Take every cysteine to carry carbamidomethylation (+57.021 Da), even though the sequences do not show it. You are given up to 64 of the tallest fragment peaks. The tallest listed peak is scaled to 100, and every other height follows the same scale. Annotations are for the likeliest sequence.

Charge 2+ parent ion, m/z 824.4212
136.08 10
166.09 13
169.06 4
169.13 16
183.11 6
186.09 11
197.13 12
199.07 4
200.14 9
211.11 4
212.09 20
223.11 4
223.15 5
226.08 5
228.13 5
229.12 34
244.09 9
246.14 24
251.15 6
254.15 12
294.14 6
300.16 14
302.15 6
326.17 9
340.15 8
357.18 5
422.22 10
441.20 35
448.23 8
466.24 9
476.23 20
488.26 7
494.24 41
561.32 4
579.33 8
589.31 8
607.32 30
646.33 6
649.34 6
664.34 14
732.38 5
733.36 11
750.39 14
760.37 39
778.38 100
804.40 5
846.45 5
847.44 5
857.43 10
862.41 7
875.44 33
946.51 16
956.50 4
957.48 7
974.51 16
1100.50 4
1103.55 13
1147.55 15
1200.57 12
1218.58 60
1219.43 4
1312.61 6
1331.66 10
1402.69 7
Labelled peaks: 169.13 internal PV-CO, 186.09 internal AN, 197.13 internal PV, 223.15 internal IH-CO, 226.08 b2-H2O, 228.13 y2-H2O, 229.12 y2-NH3, 244.09 b2, 246.14 y2, 251.15 internal IH, 300.16 y3-NH3, 326.17 internal PVE, 340.15 b3-NH3, 357.18 b3, 422.22 internal HLGN, 441.20 internal PVED, 466.24 a4, 476.23 b4-H2O, 494.24 b4, 579.33 a5, 589.31 b5-H2O, 607.32 b5, 646.33 y12²⁺, 664.34 b6, 750.39 a7, 760.37 b7-H2O, 778.38 b7, 847.44 a8, 857.43 b8-H2O, 875.44 b8, 946.51 a9, 956.50 b9-H2O, 957.48 b9-NH3, 974.51 b9, 1103.55 b10, 1200.57 b11-H2O, 1218.58 b11, 1331.66 b12, 1402.69 b13
Proposed sequence: ENIHLGNPVEDLANL (99%)
Modified residues: none; Mass error: +0.9 ppm; Explained intensity: 79%; Bonds covered: 12 of 14; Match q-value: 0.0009; Protein match: CHK kinase-like domain-containing protein (C50F4.1, Q18739); Position in protein: 241-255

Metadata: Taxon: Caenorhabditis elegans. Sample details: strain: syp-4::ha(ie29); gfp::cosa-1(meIs8); genotype: HA-tagged SYP-4, GFP-tagged COSA-1; material: meiotic nuclei from germline; time: young adult (48 hours after L1); medium: peptone-enriched nematode growth medium with E. coli OP50; treatment: bait: anti-HA antibody (SYP-4::HA); extract: anti-HA immunoprecipitation, in-gel digestion. Digested with chymotrypsin.